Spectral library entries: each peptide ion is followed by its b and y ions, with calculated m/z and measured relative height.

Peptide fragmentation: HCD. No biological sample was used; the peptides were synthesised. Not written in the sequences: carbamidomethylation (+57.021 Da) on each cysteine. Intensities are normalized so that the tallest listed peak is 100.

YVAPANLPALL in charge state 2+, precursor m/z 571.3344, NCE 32
132.10:55 [y1]
245.19:64 [y2]
263.14:52 [b2]
334.18:12 [b3]
413.28:44 [y4]
431.23:5 [b4]
502.27:11 [b5]
526.36:12 [y5]
616.31:33 [b6]
729.39:100 [b7]
808.49:10 [y8]
826.45:6 [b8]
879.53:5 [y9]
897.48:53 [b9]
1010.57:11 [b10]

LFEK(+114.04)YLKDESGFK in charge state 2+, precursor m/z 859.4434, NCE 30
147.11:32 [y1]
261.16:38 [b2]
294.18:19 [y2]
351.20:22 [y3]
390.20:10 [b3]
438.23:49 [y4]
567.28:36 [y5]
632.34:28 [b4]
664.85:74 [y10^2+]
682.30:52 [y6]
729.37:100 [y11^2+]
786.39:7 [b12^2+]
795.40:31 [b5]
802.90:92 [y12^2+]
810.40:68 [y7]
908.49:27 [b6]
923.48:75 [y8]
1036.58:6 [b7]
1086.55:100 [y9]
1151.61:15 [b8]
1280.65:14 [b9]
1328.68:23 [y10]
1367.68:5 [b10]
1424.71:9 [b11]
1457.73:23 [y11]
1571.77:4 [b12]

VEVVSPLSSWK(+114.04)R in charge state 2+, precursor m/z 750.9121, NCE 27
175.12:5 [y1]
229.12:56 [b2]
328.19:60 [b3]
427.26:13 [b4]
494.27:19 [y7^2+]
514.29:10 [b5]
537.79:19 [y8^2+]
587.32:3 [y9^2+]
603.34:5 [y3]
636.86:12 [y10^2+]
690.37:9 [y4]
777.40:14 [y5]
890.48:4 [y6]
987.54:100 [y7]
1074.57:84 [y8]
1173.64:28 [y9]
1272.71:13 [y10]

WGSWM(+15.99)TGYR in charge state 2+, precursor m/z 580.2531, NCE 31
175.12:19 [y1]
244.11:34 [b2]
331.14:22 [b3]
338.18:8 [y2]
395.20:41 [y3]
415.19:10 [y6^2+]
458.70:5 [y7^2+]
496.25:71 [y4]
643.29:89 [y5]
829.37:38 [y6]
916.40:55 [y7]
973.42:100 [y8]

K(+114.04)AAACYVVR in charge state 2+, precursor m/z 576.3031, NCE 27
175.12:8 [y1]
274.19:6 [y2]
314.18:23 [b2]
373.26:4 [y3]
385.22:22 [b3]
456.26:7 [b4]
536.32:7 [y4]
616.29:3 [b5]
696.35:19 [y5]
767.39:37 [y6]
779.35:2 [b6]
838.42:100 [y7]
878.42:3 [b7]
909.46:31 [y8]
977.49:3 [b8]

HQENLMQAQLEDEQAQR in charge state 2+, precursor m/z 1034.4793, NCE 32
175.12:20 [y1]
266.12:79 [b2]
303.18:12 [y2]
374.21:12 [y3]
395.17:24 [b3]
502.27:27 [y4]
509.21:30 [b4]
622.29:53 [b5]
631.32:60 [y5]
746.34:30 [y6]
753.33:28 [b6]
875.39:30 [y7]
881.39:26 [b7]
952.43:17 [b8]
988.47:45 [y8]
1080.49:19 [b9]
1116.53:44 [y9]
1187.57:100 [y10]
1315.62:78 [y11]
1437.64:11 [b12]
1446.66:90 [y12]
1559.75:27 [y13]
1673.79:38 [y14]
1802.83:85 [y15]
1930.89:11 [y16]

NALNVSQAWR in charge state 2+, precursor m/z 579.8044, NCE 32
175.12:11 [y1]
186.09:45 [b2]
299.17:42 [b3]
361.20:8 [y2]
413.21:9 [b4]
432.24:11 [y3]
487.26:1 [y8^2+]
512.28:6 [b5]
560.29:12 [y4]
647.33:78 [y5]
746.39:39 [y6]
860.44:100 [y7]
973.52:41 [y8]
984.49:3 [b9]
1044.56:1 [y9]

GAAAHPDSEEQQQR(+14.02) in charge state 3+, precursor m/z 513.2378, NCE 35
129.07:71 [b2]
189.13:52 [y1]
200.10:12 [b3]
271.14:4 [b4]
317.19:65 [y2]
408.20:65 [b5]
445.25:100 [y3]
565.76:7 [y9^2+]
573.31:91 [y4]
620.28:12 [b7]
634.29:4 [y10^2+]
702.35:45 [y5]
705.32:13 [y12^2+]
707.31:21 [b8]
836.35:49 [b9]
918.43:20 [y7]
965.40:25 [b10]
1033.45:15 [y8]
1130.51:90 [y9]

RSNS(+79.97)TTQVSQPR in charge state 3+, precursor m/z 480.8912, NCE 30
175.12:7 [y1]
244.14:3 [b2]
272.17:24 [y2]
358.18:5 [b3]
400.23:13 [y3]
487.26:100 [y4]
586.33:81 [y5]
714.39:29 [y6]
727.28:4 [b6]
815.44:3 [y7]
855.34:9 [b7]

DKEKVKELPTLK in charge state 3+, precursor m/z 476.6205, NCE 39
147.11:100 [y1]
229.65:15 [y4^2+]
244.13:18 [b2]
260.20:41 [y2]
361.24:20 [y3]
364.72:2 [b6^2+]
373.17:23 [b3]
414.76:6 [y7^2+]
429.24:5 [b7^2+]
458.30:85 [y4]
485.78:12 [b8^2+]
501.27:11 [b4]
528.34:5 [y9^2+]
534.31:3 [b9^2+]
571.38:18 [y5]
584.83:6 [b10^2+]
592.87:10 [y10^2+]
600.34:10 [b5]
700.42:21 [y6]
728.43:4 [b6]
828.52:16 [y7]
857.47:4 [b7]
927.59:8 [y8]
970.56:9 [b8]

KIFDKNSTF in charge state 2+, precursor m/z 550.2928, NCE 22
166.09:12 [y1]
242.19:26 [b2]
267.13:12 [y2]
354.17:3 [y3]
389.25:10 [b3]
467.75:50 [b8^2+]
486.25:2 [y8^2+]
504.28:17 [b4]
596.30:20 [y5]
632.38:7 [b5]
711.33:14 [y6]
746.42:3 [b6]
833.45:8 [b7]
858.40:100 [y7]
934.50:7 [b8]
971.48:49 [y8]